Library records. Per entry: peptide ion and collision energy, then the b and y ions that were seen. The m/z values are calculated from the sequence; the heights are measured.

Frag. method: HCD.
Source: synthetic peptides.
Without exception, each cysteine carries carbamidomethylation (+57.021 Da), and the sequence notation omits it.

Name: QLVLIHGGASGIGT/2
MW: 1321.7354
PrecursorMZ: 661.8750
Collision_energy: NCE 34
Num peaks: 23
120.066 841 y1
177.087 999 y2
242.150 736 b2
290.171 53 y3
341.218 657 b3
347.193 26 y4
454.302 263 b4
505.262 105 y6
517.293 53 b11++
562.283 158 y7
567.386 79 b5
619.305 79 y8
704.445 131 b6
756.363 237 y9
761.467 79 b7
818.488 79 b8
869.448 79 y10
889.525 131 b9
976.557 53 b10
982.532 131 y11
1033.579 421 b11
1081.600 237 y12
1146.663 105 b12

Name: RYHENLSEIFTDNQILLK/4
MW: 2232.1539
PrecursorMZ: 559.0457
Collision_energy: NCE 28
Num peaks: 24
147.113 150 y1
260.197 125 y2
350.662 50 b5++
373.281 125 y3
407.204 125 b6++
450.720 100 b7++
457.231 50 b3
464.230 50 b11+++
472.774 50 y8++
486.365 100 y4
515.241 999 b8++
546.308 50 y9++
571.783 475 b9++
614.424 50 y5
645.317 75 b10++
728.466 150 y6
753.355 25 b12++
813.400 50 b6
843.493 225 y7
874.405 75 b14++
944.541 250 y8
1029.475 200 b8
1091.609 25 y9
1142.559 75 b9

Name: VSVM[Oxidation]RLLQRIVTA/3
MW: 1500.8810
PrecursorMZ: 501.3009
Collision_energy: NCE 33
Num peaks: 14
187.108 110 b2
191.103 80 y2
535.346 30 y9++
550.324 40 b9++
559.356 10 y5
606.866 80 b10++
608.863 130 y10++
656.400 90 b11++
658.398 380 y11++
687.415 60 y6
701.914 999 y12++
706.924 70 b12++
800.499 30 y7
913.583 10 y8

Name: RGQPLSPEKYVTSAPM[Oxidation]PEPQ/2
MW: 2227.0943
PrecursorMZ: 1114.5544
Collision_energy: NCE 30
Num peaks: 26
147.076 60 y1
214.130 10 b2
244.129 999 y2
342.188 110 b3
373.172 20 y3
470.225 410 y4
552.325 90 b5
617.260 20 y5
639.357 210 b6
714.313 330 y6
757.902 20 b14++
785.350 50 y7
806.428 30 b15++
865.453 70 b8
872.382 20 y8
879.946 90 b16++
973.430 20 y9
992.993 280 b18++
1041.520 20 b19++
1156.611 60 b10
1255.679 90 b11
1356.727 50 b12
1443.759 50 b13
1514.796 350 b14
1758.884 50 b16
1984.980 10 b18

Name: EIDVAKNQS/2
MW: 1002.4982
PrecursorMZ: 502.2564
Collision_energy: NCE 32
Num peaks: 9
106.050 170 y1
243.134 230 b2
348.151 210 y3
358.161 140 b3
476.246 509 y4
528.266 210 b5
547.283 999 y5
646.352 150 y6
761.379 639 y7

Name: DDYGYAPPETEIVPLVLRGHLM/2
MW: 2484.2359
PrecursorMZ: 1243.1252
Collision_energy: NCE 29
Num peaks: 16
451.146 40 b4
613.324 10 y5
614.209 40 b5
685.246 70 b6
726.408 20 y6
852.479 20 y15++
901.006 999 y16++
936.524 90 y17++
1035.613 160 y9
1046.567 10 y19++
1112.058 10 b20++
1128.098 30 y20++
1134.682 40 y10
1168.600 20 b21++
1185.612 10 y21++
1247.766 20 y11

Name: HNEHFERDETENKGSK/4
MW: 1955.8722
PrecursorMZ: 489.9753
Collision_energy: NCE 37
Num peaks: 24
147.113 649 y1
234.145 440 y2
252.109 999 b2
259.609 490 b4++
267.156 80 y5++
291.166 959 y3
355.821 110 b8+++
381.152 759 b3
397.664 100 b6++
398.836 80 b9+++
419.261 280 y4
518.211 420 b4
533.228 190 b8++
533.304 220 y5
575.252 100 b14+++
597.750 549 b9++
604.263 120 b15+++
646.807 250 y11++
648.274 350 b10++
662.347 90 y6
712.795 330 b11++
720.342 420 y12++
769.816 160 b12++
794.322 100 b6

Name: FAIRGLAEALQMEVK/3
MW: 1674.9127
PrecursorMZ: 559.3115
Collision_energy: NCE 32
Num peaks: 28
147.113 320 y1
219.113 170 b2
246.181 310 y2
317.665 20 y5++
329.705 30 b6++
365.224 30 b7++
374.207 90 y6++
375.224 140 y3
429.745 130 b8++
465.264 110 b9++
474.247 20 y8++
488.298 30 b4
506.264 629 y4
545.319 80 b5
585.835 20 b11++
634.323 819 y5
658.404 310 b6
672.869 40 y12++
729.441 949 b7
747.407 669 y6
764.929 370 y14++
818.444 529 y7
858.483 999 b8
929.520 999 b9
947.487 170 y8
1018.524 30 y9
1042.604 190 b10
1170.663 30 b11

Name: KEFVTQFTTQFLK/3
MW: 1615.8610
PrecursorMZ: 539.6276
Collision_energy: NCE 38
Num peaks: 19
147.113 589 y1
258.145 400 b2
260.197 410 y2
303.168 80 b5++
318.689 40 y5++
367.198 40 b6++
405.213 549 b3
407.265 679 y3
491.256 30 b8++
504.282 769 b4
535.324 340 y4
605.329 320 b5
636.372 879 y5
733.388 370 b6
737.419 999 y6
880.456 70 b7
884.488 519 y7
981.504 30 b8
1012.546 30 y8

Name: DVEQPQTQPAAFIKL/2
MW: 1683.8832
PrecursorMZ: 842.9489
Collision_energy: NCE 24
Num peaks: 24
215.103 260 b2
260.197 360 y2
344.145 360 b3
373.281 120 y3
472.204 290 b4
520.349 220 y4
569.257 20 b5
591.386 80 y5
607.351 669 y11++
671.380 160 y12++
697.315 30 b6
735.901 70 y13++
759.476 490 y7
798.363 50 b7
887.535 70 y8
926.421 150 b8
988.583 100 y9
1094.511 20 b10
1116.641 40 y10
1165.548 50 b11
1213.694 999 y11
1312.617 30 b12
1341.753 30 y12
1425.701 30 b13

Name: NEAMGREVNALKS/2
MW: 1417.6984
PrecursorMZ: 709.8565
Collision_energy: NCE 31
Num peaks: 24
106.050 20 y1
234.145 539 y2
244.093 270 b2
315.130 150 b3
347.229 80 y3
418.266 50 y4
444.206 20 b8++
446.170 20 b4
487.275 70 y9++
501.227 280 b9++
532.309 30 y5
536.746 250 b10++
588.314 100 y11++
657.335 30 b12++
659.293 20 b6
788.336 40 b7
887.404 100 b8
916.521 10 y8
973.543 70 y9
1001.447 100 b9
1072.484 440 b10
1104.583 70 y10
1175.620 70 y11
1185.568 999 b11

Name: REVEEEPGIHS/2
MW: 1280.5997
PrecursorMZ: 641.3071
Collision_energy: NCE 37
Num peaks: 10
286.151 20 b2
356.193 90 y3
385.219 20 b3
413.214 20 y4
510.267 80 y5
514.262 90 b4
643.305 180 b5
772.347 639 b6
869.400 50 b7
926.421 999 b8